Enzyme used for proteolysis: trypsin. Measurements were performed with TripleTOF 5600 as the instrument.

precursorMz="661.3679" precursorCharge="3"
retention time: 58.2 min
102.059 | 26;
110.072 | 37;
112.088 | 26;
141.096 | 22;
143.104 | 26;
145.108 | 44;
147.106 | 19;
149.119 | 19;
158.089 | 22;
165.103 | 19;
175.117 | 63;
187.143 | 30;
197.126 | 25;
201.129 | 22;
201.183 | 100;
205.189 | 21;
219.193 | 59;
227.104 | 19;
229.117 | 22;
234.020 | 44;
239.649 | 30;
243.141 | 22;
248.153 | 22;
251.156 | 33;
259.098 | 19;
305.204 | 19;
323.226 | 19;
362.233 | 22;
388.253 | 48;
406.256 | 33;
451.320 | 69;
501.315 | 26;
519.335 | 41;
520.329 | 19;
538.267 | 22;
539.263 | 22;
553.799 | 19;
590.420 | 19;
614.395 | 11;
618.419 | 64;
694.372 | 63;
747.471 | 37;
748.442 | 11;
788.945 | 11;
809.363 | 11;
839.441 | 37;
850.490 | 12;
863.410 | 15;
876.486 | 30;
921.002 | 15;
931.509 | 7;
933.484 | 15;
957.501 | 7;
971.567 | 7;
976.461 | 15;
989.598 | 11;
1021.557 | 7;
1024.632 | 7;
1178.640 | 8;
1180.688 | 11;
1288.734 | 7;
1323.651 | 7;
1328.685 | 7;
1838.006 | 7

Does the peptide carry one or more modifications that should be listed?
Yes, as follows: an iTRAQ 8-plex tag on the N-terminus.

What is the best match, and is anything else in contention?
(itraq8)-TIVEELLADSEFRR - very high

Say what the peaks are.
* 618.419 = b3
* 175.117 = y1
* 694.372 = y5
* 519.335 = b2
* 406.256 = b1
* 239.649 = y3^2+
* 876.486 = b5
* 112.088 = imm(R-NH3)
* 553.799 = y9^2+
* 590.420 = a3
* 863.410 = y7-NH3
* 989.598 = b6
* 971.567 = b6-H2O
* 1288.734 = b9